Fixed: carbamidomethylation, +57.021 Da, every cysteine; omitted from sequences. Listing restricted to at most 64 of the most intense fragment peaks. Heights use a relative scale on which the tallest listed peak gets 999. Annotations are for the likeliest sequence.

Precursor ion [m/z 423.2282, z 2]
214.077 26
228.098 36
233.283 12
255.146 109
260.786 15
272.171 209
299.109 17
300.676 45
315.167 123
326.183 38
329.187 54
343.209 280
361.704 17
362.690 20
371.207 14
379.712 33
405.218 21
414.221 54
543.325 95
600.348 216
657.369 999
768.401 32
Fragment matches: y2 +PR = 272.171, y3 +A = 343.209, y4 +K[Lactyl] = 543.325, y5 +G = 600.348, y5 2+ = 300.676, y6 +G = 657.369, y6 2+ = 329.187, y7 2+ +T = 379.712, y2-NH3 = 255.146, y3-NH3 = 326.183, b3-H2O = 228.098, precursor-H2O 2+ = 414.221, int. GGK[Lactyl] = 315.167
Proposed peptides:
- STGGK[Lactyl]APR	0.90
Modifications: lactylation on K5
Elemental formula: C34H60N12O13
Intensity explained: 93%
Bonds covered: 6 of 7
Neutral mass: 844.442 Da
Stretches of unproven order: P7-R8

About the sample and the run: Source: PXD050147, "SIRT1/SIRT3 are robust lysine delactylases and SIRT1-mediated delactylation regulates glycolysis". The sample was obtained from Homo sapiens. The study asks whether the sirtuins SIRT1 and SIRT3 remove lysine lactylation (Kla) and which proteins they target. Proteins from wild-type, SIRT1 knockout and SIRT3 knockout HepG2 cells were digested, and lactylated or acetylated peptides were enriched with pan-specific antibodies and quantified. The sample: strain: HepG2; material: cells; health: hepatoblastoma; genotype: wild type; extract: lysine lactylation peptide enrichment (pan anti-Kla). Proteins were subjected to digestion with trypsin. The peptide ions were fragmented by HCD; the mass spectrometer was Q Exactive HF.